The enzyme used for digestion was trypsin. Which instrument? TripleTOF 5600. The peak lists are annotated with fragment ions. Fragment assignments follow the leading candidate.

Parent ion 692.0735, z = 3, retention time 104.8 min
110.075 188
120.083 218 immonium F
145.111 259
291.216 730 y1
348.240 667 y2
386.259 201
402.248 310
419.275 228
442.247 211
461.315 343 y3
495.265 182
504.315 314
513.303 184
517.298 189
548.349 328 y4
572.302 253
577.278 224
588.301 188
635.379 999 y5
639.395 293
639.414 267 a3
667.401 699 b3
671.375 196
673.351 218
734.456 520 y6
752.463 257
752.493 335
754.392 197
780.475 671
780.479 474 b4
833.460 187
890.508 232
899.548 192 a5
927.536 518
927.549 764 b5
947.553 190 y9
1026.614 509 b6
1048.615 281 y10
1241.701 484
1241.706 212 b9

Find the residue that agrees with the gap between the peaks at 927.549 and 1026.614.
Measured gap 99.065 versus residue mass 99.068: a match to valine (V).

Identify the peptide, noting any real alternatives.
[+144.1021]-SK[+144.1021]YIFVTGGVVSSLGK[+144.1021] - confident, 99%

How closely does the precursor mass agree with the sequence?
Theory gives m/z 692.0806; the error is then -10.2 ppm.

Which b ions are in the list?
b3, b4, b5, b6 and b9.